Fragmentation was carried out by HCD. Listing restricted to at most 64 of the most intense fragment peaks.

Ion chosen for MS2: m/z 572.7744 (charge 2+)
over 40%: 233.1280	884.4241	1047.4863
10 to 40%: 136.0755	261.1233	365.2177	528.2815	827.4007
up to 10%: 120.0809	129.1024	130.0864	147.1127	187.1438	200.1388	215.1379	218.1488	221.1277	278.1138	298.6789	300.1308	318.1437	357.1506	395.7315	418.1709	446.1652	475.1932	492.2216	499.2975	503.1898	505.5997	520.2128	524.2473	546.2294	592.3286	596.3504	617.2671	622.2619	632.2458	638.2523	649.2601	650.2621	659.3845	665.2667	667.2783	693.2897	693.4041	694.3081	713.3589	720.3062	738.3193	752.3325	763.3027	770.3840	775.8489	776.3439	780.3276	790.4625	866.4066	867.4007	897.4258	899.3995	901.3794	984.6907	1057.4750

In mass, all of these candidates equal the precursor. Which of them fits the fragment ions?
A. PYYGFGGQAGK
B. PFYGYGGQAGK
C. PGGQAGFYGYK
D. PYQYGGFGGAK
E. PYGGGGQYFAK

E, peptide PYGGGGQYFAK. Per candidate, the matched b and y ions number 5 for A, 3 for B, 3 for C, 6 for D and 14 for E.

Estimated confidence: near certain
Assigned peaks: y9+ at 884.4241, a2+ at 233.1280, y10+ at 1047.4863, immonium Y at 136.0755, b2+ at 261.1233, y8+ at 827.4007, y4+ at 528.2815, y3+ at 365.2177, y1+ at 147.1127, y2+ at 218.1488, immonium F at 120.0809, b3+ at 318.1437, y7+ at 770.3840, b7+ at 617.2671, y1-H2O+ at 129.1024, b8+ at 780.3276, y1-NH3+ at 130.0864, y9-NH3+ at 867.4007, y10++ at 524.2473, b4-H2O+ at 357.1506, a8+ at 752.3325, y6+ at 713.3589, b3-H2O+ at 300.1308, b8-NH3+ at 763.3027, y2-H2O+ at 200.1388, internal YGG at 278.1138